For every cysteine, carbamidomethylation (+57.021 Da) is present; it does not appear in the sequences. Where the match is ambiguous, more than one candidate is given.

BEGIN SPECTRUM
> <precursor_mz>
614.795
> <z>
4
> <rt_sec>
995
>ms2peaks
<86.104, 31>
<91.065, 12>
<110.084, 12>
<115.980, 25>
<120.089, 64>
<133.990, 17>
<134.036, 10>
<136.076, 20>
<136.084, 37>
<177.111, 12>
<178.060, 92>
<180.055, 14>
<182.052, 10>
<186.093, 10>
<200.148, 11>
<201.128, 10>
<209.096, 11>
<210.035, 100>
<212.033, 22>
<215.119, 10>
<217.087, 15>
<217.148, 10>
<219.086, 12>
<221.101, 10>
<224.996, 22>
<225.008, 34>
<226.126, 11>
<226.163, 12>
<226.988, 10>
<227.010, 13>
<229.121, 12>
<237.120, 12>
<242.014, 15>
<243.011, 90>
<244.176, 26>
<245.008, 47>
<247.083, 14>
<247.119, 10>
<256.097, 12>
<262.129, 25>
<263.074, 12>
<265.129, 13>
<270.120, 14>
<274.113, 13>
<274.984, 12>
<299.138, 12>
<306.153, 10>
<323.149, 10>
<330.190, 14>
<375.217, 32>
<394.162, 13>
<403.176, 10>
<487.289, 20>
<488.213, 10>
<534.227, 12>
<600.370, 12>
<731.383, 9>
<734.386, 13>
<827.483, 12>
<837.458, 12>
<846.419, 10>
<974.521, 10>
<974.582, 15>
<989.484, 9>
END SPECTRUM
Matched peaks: 136.076 Y immonium, 487.289 y_4, 600.370 y_5, 827.483 y_7, 974.582 y_8
Proposed peptide: ADMYTYGFGTDM[Oxidation]LFNIIDKPK 0.35; ADM[Oxidation]YTYGFGTDMLFNIIDKPK 0.25
The doubt is over which residue is modified.
Measured neutral mass: 2455.151 Da

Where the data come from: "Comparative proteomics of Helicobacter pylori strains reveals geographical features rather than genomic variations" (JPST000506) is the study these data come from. Experimental condition: organism: Helicobacter pylori. Proteins were digested with trypsin.